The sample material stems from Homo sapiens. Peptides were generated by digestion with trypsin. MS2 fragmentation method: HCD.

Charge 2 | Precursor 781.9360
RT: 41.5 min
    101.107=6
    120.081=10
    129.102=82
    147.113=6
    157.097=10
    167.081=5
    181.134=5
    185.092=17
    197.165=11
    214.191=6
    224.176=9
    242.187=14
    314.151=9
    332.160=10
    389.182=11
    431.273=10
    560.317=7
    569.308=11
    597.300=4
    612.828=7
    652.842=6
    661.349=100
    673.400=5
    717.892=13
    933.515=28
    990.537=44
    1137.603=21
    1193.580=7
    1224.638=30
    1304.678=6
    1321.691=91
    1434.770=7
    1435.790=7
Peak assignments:
a1	101.107
imm F	120.081
y1-H2O	129.102
y1	147.113
int(PS-CO)	157.097
int(PS-H2O)	167.081
int(PS)	185.092
a2	214.191
b2-H2O	224.176
b2	242.187
int(PSF-H2O)	314.151
int(PSF)	332.160
int(PSFG)	389.182
y3	431.273
y4	560.317
y9++	569.308
y10++	612.828
y11-NH3++	652.842
y11++	661.349
y5	673.400
y12++	717.892
y7	933.515
y8	990.537
y9	1137.603
y10	1224.638
y11	1321.691
y12	1434.770
Suggested sequence: KLPSFGPYLEQRK
Conf.: confident, 99%
Close rivals: none close
Modifications: none
Cleavages seen: 10 of 12
Precursor neutral mass: 1561.857 Da